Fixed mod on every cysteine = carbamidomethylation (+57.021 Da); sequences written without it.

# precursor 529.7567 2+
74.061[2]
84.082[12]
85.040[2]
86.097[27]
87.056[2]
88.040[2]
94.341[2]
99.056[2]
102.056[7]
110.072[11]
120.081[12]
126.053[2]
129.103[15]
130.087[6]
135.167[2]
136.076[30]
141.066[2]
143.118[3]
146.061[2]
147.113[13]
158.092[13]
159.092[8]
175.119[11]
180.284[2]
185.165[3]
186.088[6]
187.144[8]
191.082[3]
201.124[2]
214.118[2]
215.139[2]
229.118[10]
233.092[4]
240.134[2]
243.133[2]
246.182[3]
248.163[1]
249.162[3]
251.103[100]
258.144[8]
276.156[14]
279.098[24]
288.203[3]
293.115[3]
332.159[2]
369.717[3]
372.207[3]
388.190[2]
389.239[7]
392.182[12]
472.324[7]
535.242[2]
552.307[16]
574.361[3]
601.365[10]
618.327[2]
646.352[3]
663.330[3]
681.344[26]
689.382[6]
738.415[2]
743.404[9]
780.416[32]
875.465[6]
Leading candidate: DYVEYIEK
Certainty: 0.99
Next best: none
Modifications: none; Precursor error: +1.9 ppm; Cleavages seen: 6 of 7; Stretches of unproven order: D1-Y2
Fragment matches:
74.061[2] = ?
84.082[12] = immonium K-NH3
85.040[2] = ?
86.097[27] = immonium L/I
87.056[2] = ?
88.040[2] = a1
94.341[2] = ?
99.056[2] = ?
102.056[7] = immonium E
110.072[11] = ?
120.081[12] = ?
126.053[2] = ?
129.103[15] = y1-H2O
130.087[6] = y1-NH3
135.167[2] = ?
136.076[30] = immonium Y
141.066[2] = ?
143.118[3] = ?
146.061[2] = ?
147.113[13] = y1
158.092[13] = ?
159.092[8] = ?
175.119[11] = ?
180.284[2] = ?
185.165[3] = ?
186.088[6] = ?
187.144[8] = ?
191.082[3] = ?
201.124[2] = int VE-CO
214.118[2] = ?
215.139[2] = int IE-CO
229.118[10] = int VE
233.092[4] = ?
240.134[2] = ?
243.133[2] = int IE
246.182[3] = ?
248.163[1] = ?
249.162[3] = ?
251.103[100] = a2
258.144[8] = y2-H2O
276.156[14] = y2
279.098[24] = b2
288.203[3] = ?
293.115[3] = int EY
332.159[2] = ?
369.717[3] = ?
372.207[3] = ?
388.190[2] = ?
389.239[7] = y3
392.182[12] = int YVE
472.324[7] = ?
535.242[2] = int EYIE
552.307[16] = y4
574.361[3] = ?
601.365[10] = ?
618.327[2] = ?
646.352[3] = ?
663.330[3] = y5-H2O
681.344[26] = y5
689.382[6] = ?
738.415[2] = ?
743.404[9] = ?
780.416[32] = y6
875.465[6] = ?

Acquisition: The sample was prepared from Verticillium dahliae JR2. Recorded for this sample: strain: JR2; material: mycelium; medium: potato dextrose medium; time: 72 h growth; extract: GFP-Trap affinity pull-down. The protease used was trypsin. Run on Q Exactive HF. Charge deconvolution was applied to those fragments whose charge was readable.